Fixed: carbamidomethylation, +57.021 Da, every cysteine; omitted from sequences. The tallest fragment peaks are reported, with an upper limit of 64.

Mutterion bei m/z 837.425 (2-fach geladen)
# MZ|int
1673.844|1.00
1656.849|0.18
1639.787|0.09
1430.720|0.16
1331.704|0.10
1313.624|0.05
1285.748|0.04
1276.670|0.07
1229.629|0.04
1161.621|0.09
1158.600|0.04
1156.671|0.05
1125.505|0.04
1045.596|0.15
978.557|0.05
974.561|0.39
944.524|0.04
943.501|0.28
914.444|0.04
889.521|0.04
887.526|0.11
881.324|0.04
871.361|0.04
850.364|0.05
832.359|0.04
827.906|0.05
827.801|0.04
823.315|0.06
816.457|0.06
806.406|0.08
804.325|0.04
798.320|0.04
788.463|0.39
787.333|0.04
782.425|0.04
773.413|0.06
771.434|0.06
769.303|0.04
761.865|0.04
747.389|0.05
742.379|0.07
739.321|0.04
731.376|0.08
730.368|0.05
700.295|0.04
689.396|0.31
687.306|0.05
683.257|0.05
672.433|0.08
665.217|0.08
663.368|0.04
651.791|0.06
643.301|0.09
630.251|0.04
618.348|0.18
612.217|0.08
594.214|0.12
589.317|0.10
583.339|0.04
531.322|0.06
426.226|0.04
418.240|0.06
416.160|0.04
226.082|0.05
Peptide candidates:
1) ENVGNDASVVASIGSVR (confident, 99%)
Monoisotopic mass: 1672.8380 Da
Intensity explained: 52%
Backbone bonds with an ion: 10 of 16
Measured neutral mass: 1672.835 Da
Peak identities:
b2-H2O: 226.082
y4: 418.240
y5: 531.322
b6-NH3: 612.217
y6: 618.348
b7-NH3: 683.257
y7: 689.396
b7: 700.295
b8-H2O: 769.303
y8-NH3: 771.434
b8: 787.333
y8: 788.463
y9: 887.526
y10: 974.561
y11: 1045.596
b12-H2O: 1125.505
b14: 1313.624
y14: 1331.704
precursor: 1673.844

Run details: The proteins were cleaved with trypsin. Acquired on timsTOF Pro.